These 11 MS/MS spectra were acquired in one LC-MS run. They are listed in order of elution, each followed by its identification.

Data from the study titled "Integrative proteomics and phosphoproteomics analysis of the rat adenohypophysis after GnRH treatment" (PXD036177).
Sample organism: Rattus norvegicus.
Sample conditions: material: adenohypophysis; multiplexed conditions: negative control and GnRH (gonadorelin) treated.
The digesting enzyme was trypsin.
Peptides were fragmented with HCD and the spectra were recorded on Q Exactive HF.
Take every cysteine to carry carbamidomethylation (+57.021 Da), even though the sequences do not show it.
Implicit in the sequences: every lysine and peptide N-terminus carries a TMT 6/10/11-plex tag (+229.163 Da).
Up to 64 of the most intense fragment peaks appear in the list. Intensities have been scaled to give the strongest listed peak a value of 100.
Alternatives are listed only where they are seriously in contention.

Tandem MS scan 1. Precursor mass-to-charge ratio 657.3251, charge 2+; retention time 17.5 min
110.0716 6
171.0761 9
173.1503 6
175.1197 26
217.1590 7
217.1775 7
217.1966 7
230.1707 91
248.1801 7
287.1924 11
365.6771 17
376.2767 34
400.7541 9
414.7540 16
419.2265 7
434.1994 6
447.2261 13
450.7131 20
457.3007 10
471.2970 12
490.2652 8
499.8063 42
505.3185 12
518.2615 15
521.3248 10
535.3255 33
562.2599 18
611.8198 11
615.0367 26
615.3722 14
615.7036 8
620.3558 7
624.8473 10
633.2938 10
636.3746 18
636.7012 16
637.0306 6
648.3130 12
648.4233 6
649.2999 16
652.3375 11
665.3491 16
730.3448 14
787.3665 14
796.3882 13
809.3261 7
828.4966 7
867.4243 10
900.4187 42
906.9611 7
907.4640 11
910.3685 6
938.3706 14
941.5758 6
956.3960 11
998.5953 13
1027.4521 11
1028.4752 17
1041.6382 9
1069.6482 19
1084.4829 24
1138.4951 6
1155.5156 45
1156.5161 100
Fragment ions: {"376.2767": "y1", "505.3185": "y2", "665.3491": "y3", "796.3882": "y4", "867.4243": "y5", "1027.4521": "y6", "287.1924": "b1", "447.2261": "b2", "518.2615": "b3", "649.2999": "b4", "809.3261": "b5", "938.3706": "b6", "419.2265": "a2", "490.2652": "a3", "648.3130": "p-H2O²⁺", "230.1707": "cleaved tag"}
Assignment: GCAMCEK, 99%
Molecular formula: C47[13C]8H94N12[15N]2O16S3
Theoretical neutral mass: 1312.6343 Da
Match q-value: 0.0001
Organism: Rattus norvegicus
Precursor neutral mass: 1312.636 Da

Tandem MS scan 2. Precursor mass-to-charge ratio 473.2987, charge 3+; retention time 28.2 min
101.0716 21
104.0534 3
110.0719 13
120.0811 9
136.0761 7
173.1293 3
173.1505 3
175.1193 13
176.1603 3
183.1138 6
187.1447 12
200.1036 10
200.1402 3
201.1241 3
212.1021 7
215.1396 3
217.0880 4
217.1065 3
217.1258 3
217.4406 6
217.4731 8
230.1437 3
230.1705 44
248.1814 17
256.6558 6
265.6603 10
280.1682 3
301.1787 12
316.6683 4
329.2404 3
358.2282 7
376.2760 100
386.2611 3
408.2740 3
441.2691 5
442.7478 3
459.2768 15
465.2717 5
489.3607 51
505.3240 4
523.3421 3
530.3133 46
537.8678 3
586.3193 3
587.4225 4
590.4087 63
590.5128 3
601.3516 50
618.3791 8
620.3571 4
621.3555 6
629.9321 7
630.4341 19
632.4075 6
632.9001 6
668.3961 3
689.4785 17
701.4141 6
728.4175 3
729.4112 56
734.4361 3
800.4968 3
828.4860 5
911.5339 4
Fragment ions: {"376.2760": "y1", "489.3607": "y2", "590.4087": "y3", "689.4785": "y4", "358.2282": "b1", "459.2768": "b2", "530.3133": "b3", "601.3516": "b4", "729.4112": "b5", "828.4860": "b6", "441.2691": "b2-H2O", "701.4141": "a5", "173.1293": "VT-CO internal", "183.1138": "VT-H2O internal", "187.1447": "TL-CO internal", "200.1036": "AQ internal", "201.1241": "VT internal", "215.1396": "TL internal", "101.0716": "immonium Q", "230.1705": "cleaved tag"}
Assignment: QTAAQVTLK, 99%
Molecular formula: C57[13C]8H114N14[15N]2O18
Theoretical neutral mass: 1416.8706 Da
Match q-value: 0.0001
Precursor neutral mass: 1416.874 Da

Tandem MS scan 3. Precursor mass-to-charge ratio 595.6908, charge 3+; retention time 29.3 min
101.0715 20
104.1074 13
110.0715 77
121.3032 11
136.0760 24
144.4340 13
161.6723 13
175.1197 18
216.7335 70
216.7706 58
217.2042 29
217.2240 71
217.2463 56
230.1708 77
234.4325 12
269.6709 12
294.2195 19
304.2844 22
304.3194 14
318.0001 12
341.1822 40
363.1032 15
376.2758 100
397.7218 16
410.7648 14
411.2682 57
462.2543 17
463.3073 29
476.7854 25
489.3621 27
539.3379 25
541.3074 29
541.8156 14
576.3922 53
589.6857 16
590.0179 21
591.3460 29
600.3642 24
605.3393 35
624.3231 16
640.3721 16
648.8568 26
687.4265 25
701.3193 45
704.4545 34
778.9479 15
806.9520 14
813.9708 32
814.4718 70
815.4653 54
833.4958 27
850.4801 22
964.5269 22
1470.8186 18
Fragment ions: {"376.2758": "y1", "489.3621": "y2", "576.3922": "y3", "704.4545": "y4", "833.4958": "y5", "964.5269": "y6", "294.2195": "b1²⁺", "411.2682": "b3²⁺", "476.7854": "b4²⁺", "541.3074": "b5²⁺", "605.3393": "b6²⁺", "648.8568": "b7²⁺", "687.4265": "y4-NH3", "589.6857": "p-H2O³⁺", "590.0179": "p-NH3³⁺", "101.0715": "immonium Q", "136.0760": "immonium Y", "230.1708": "cleaved tag"}
Assignment: KYAMEQSIK, 99%
Molecular formula: C72[13C]12H140N15[15N]3O21S
Theoretical neutral mass: 1784.0475 Da
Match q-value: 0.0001
Organism: Rattus norvegicus
Precursor neutral mass: 1784.051 Da

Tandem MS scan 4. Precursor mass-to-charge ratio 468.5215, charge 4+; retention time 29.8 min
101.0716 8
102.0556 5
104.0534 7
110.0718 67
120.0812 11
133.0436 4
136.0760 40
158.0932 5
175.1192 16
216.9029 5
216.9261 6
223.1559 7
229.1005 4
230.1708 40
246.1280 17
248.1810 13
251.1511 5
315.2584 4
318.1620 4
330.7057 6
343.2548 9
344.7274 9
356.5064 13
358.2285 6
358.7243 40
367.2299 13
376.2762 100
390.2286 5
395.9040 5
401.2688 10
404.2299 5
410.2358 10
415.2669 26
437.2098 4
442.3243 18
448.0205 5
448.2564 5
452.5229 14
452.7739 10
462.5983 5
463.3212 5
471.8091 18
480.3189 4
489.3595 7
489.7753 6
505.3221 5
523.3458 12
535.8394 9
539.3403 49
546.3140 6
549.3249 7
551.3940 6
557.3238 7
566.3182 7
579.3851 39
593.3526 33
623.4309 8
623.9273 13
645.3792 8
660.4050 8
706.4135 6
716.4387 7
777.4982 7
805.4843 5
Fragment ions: {"376.2762": "y1", "539.3403": "y2", "343.2548": "b1", "442.3243": "b2", "579.3851": "b3", "716.4387": "b4", "358.7243": "b4²⁺", "415.2669": "b5²⁺", "471.8091": "b6²⁺", "535.8394": "b7²⁺", "593.3526": "b8²⁺", "395.9040": "b8³⁺", "315.2584": "a1", "452.5229": "p-CH4SO⁴⁺", "223.1559": "HI-CO internal", "251.1511": "HI internal", "101.0716": "immonium Q", "104.0534": "immonium M", "110.0718": "immonium H", "136.0760": "immonium Y", "230.1708": "cleaved tag", "452.7739": "p-CH4SO⁴⁺ iso1"}
Assignment: LVHHILQDM[Oxidation]YK, 99%
Molecular formula: C80[13C]8H141N19[15N]2O21S
Theoretical neutral mass: 1870.0541 Da
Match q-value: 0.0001
Precursor neutral mass: 1870.057 Da

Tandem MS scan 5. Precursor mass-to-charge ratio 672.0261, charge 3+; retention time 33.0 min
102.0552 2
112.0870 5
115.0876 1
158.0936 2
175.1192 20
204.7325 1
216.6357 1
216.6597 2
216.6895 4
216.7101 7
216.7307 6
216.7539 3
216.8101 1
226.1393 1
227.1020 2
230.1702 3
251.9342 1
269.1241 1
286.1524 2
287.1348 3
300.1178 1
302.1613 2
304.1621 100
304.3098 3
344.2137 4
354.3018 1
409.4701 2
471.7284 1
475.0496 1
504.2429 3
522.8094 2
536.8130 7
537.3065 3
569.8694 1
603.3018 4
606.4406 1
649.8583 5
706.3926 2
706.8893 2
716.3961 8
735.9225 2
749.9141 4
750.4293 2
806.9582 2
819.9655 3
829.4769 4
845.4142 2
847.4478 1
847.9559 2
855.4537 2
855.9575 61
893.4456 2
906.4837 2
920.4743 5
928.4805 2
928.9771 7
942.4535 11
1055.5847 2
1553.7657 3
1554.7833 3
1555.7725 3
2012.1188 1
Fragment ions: {"175.1192": "y1", "304.1621": "y2", "942.4535": "y8", "471.7284": "y8²⁺", "344.2137": "b1", "504.2429": "b2", "716.3961": "b4", "829.4769": "b5", "536.8130": "b7²⁺", "649.8583": "b9²⁺", "706.3926": "b10²⁺", "749.9141": "b11²⁺", "855.9575": "b13²⁺", "920.4743": "b14²⁺", "158.0936": "y1-NH3", "286.1524": "y2-H2O", "287.1348": "y2-NH3", "1055.5847": "b7-NH3", "847.4478": "b13-NH3²⁺", "227.1020": "PE internal", "300.1178": "SPD internal", "102.0552": "immonium E", "112.0870": "immonium R-NH3", "230.1702": "cleaved tag", "706.8893": "b10²⁺ iso1", "847.9559": "b13-NH3²⁺ iso1"}
Assignment: NCVLLSRPEISPDER, 99%
Molecular formula: C82[13C]4H145N24[15N]O28S
Theoretical neutral mass: 2013.0516 Da
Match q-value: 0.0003
Precursor neutral mass: 2013.056 Da

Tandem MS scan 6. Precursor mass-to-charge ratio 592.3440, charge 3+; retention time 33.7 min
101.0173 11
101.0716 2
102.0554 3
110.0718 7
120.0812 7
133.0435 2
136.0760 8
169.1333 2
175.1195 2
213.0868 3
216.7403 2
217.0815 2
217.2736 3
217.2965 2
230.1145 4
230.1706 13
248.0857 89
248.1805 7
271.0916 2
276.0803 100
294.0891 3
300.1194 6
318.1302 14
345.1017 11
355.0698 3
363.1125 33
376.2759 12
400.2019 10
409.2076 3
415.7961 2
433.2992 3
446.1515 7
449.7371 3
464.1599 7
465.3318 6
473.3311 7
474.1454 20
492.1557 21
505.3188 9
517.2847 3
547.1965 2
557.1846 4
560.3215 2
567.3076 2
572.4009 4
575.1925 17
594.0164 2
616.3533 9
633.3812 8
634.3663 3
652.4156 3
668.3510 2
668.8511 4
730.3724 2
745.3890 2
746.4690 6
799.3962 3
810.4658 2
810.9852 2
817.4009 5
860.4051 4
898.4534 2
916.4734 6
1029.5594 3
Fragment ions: {"376.2759": "y1", "505.3188": "y2", "633.3812": "y3", "746.4690": "y4", "567.3076": "b3", "730.3724": "b4", "817.4009": "b5", "409.2076": "b5²⁺", "916.4734": "b6", "1029.5594": "b7", "616.3533": "y3-NH3", "799.3962": "b5-H2O", "400.2019": "b5-H2O²⁺", "898.4534": "b6-H2O", "449.7371": "b6-H2O²⁺", "101.0716": "immonium Q", "102.0554": "immonium E", "110.0718": "immonium H", "136.0760": "immonium Y", "230.1706": "cleaved tag"}
Assignment: HAEYSVILQEK, 99%
Molecular formula: C75[13C]8H133N17[15N]2O23
Theoretical neutral mass: 1774.0031 Da
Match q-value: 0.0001
Precursor neutral mass: 1774.010 Da

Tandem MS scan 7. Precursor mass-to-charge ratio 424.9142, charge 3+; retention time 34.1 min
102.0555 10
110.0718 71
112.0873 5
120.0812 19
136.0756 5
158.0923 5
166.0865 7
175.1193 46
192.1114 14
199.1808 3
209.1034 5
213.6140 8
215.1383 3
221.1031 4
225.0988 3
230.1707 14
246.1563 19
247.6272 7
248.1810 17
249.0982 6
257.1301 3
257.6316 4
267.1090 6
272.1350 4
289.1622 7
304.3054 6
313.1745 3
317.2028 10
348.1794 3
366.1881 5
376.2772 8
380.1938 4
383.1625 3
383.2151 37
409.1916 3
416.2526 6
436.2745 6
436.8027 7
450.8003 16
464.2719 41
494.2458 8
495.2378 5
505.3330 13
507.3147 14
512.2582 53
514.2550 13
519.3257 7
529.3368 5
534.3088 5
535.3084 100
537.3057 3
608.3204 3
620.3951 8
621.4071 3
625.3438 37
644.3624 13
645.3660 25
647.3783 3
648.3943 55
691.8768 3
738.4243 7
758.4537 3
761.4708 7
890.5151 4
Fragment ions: {"175.1193": "y1", "246.1563": "y2", "383.2151": "y3", "192.1114": "y3²⁺", "512.2582": "y4", "625.3438": "y5", "313.1745": "y5²⁺", "738.4243": "y6", "317.2028": "b1", "464.2719": "b2", "535.3084": "b3", "648.3943": "b4", "761.4708": "b5", "890.5151": "b6", "158.0923": "y1-NH3", "366.1881": "y3-NH3", "494.2458": "y4-H2O", "247.6272": "y4-H2O²⁺", "608.3204": "y5-NH3", "436.2745": "a2", "507.3147": "a3", "620.3951": "a4", "209.1034": "HA internal", "249.0982": "EH-H2O internal", "267.1090": "EH internal", "380.1938": "LEH internal", "102.0555": "immonium E", "110.0718": "immonium H", "112.0873": "immonium R-NH3", "120.0812": "immonium F", "230.1707": "cleaved tag"}
Assignment: SFALLEHAR, 99%
Molecular formula: C55[13C]4H94N15[15N]O15
Theoretical neutral mass: 1271.7189 Da
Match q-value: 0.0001
Precursor neutral mass: 1271.721 Da

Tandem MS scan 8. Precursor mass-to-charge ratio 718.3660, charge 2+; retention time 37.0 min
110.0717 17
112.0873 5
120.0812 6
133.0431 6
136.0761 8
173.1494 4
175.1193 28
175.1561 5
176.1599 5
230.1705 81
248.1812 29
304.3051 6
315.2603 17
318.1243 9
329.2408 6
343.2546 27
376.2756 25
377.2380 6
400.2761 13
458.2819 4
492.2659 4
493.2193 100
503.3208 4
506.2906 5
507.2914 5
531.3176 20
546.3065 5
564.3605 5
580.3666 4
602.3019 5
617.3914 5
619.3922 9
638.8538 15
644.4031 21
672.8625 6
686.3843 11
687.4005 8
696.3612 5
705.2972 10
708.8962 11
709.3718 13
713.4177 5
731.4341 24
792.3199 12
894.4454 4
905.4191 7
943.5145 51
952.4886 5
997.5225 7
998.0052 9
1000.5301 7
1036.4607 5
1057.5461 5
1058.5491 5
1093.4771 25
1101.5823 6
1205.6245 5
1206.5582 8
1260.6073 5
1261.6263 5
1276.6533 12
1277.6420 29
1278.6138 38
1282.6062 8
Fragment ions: {"175.1193": "y1", "493.2193": "y4", "705.2972": "y6", "905.4191": "y8", "1036.4607": "y9", "1093.4771": "y10", "343.2546": "b1", "400.2761": "b2", "531.3176": "b3", "644.4031": "b4", "731.4341": "b5", "943.5145": "b7", "1000.5301": "b8", "1101.5823": "b9", "318.1243": "y2-NH3", "713.4177": "b5-H2O", "315.2603": "a1", "503.3208": "a3", "112.0873": "immonium R-NH3", "133.0431": "immonium C(cam)", "230.1705": "cleaved tag"}
Assignment: LGMLSPDGTCR, 99%
Molecular formula: C56[13C]4H103N16[15N]O19S2
Theoretical neutral mass: 1434.7162 Da
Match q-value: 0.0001
Organism: Rattus norvegicus
Precursor neutral mass: 1434.717 Da

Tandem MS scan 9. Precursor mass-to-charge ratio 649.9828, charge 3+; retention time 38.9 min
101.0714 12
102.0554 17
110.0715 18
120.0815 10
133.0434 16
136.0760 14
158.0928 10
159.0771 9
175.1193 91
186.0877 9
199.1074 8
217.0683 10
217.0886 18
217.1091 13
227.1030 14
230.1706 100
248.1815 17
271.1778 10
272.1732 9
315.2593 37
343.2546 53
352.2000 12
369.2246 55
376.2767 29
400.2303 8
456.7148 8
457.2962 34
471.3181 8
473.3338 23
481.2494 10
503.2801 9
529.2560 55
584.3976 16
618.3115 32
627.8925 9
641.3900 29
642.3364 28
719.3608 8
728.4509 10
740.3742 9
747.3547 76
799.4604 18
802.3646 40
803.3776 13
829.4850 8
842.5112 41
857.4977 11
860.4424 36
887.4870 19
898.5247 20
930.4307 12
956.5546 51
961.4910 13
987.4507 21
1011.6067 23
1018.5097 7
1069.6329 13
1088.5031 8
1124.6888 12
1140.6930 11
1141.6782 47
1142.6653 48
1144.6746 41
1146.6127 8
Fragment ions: {"175.1193": "y1", "272.1732": "y2", "369.2246": "y3", "529.2560": "y4", "642.3364": "y5", "802.3646": "y6", "930.4307": "y7", "987.4507": "y8", "1088.5031": "y9", "343.2546": "b1", "503.2801": "b2", "618.3115": "b3", "747.3547": "b4", "860.4424": "b5", "961.4910": "b6", "1018.5097": "b7", "158.0928": "y1-NH3", "352.2000": "y3-NH3", "315.2593": "a1", "719.3608": "a4", "159.0771": "TG internal", "186.0877": "GQ internal", "101.0714": "immonium Q", "102.0554": "immonium E", "133.0434": "immonium C(cam)", "230.1706": "cleaved tag"}
Assignment: LCDELTGQCICPPR, 99%
Molecular formula: C77[13C]4H135N22[15N]O26S3
Theoretical neutral mass: 1946.9215 Da
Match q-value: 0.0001
Organism: Rattus norvegicus
Precursor neutral mass: 1946.927 Da

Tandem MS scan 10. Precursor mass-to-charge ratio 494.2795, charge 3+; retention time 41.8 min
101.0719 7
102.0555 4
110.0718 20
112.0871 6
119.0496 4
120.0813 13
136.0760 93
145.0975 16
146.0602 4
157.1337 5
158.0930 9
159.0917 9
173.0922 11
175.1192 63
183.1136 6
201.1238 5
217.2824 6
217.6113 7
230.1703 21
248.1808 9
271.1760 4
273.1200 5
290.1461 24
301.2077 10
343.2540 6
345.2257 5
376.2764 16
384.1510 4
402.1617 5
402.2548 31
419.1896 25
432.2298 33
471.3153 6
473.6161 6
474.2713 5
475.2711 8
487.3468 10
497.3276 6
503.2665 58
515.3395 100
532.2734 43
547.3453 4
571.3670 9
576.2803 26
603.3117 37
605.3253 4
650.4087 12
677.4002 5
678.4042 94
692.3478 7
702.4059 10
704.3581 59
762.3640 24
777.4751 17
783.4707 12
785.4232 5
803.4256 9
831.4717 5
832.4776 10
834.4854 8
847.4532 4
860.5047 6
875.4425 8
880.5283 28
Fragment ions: {"175.1192": "y1", "290.1461": "y2", "419.1896": "y3", "532.2734": "y4", "603.3117": "y5", "704.3581": "y6", "803.4256": "y7", "301.2077": "b1", "402.2548": "b2", "515.3395": "b3", "678.4042": "b4", "777.4751": "b5", "158.0930": "y1-NH3", "273.1200": "y2-NH3", "402.1617": "y3-NH3", "785.4232": "y7-H2O", "497.3276": "b3-H2O", "860.5047": "b6-H2O", "487.3468": "a3", "650.4087": "a4", "145.0975": "TA-CO internal", "173.0922": "TA internal", "183.1136": "VT-H2O internal", "201.1238": "VT internal", "102.0555": "immonium E", "112.0871": "immonium R-NH3", "136.0760": "immonium Y", "230.1703": "cleaved tag"}
Assignment: ATLYVTAIEDR, 99%
Molecular formula: C63[13C]4H110N15[15N]O21
Theoretical neutral mass: 1479.8136 Da
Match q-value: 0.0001
Precursor neutral mass: 1479.817 Da

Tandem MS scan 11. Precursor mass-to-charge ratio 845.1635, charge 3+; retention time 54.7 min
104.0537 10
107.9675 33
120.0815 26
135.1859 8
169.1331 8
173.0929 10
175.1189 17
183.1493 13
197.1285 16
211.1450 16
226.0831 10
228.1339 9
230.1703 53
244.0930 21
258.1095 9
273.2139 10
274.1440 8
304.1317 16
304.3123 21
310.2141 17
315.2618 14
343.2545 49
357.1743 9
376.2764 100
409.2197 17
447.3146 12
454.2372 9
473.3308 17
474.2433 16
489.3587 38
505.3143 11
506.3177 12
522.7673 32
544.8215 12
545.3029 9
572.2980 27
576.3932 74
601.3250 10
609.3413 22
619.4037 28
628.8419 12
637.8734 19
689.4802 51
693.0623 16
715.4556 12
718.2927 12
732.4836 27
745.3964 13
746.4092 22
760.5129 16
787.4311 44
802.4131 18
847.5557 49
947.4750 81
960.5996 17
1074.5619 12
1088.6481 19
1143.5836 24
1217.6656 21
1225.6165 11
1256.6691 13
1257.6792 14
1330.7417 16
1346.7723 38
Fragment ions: {"376.2764": "y1", "489.3587": "y2", "576.3932": "y3", "689.4802": "y4", "760.5129": "y5", "847.5557": "y6", "506.3177": "b2", "619.4037": "b3", "732.4836": "b4", "1088.6481": "b7", "1217.6656": "b8", "1330.7417": "b9", "357.1743": "ELN internal", "230.1703": "cleaved tag"}
Assignment: YLLLNNQELNELSAISLK, 98%
Molecular formula: C109[13C]8H195N25[15N]2O34
Theoretical neutral mass: 2532.4569 Da
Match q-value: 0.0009
Organism: Rattus norvegicus
Precursor neutral mass: 2532.469 Da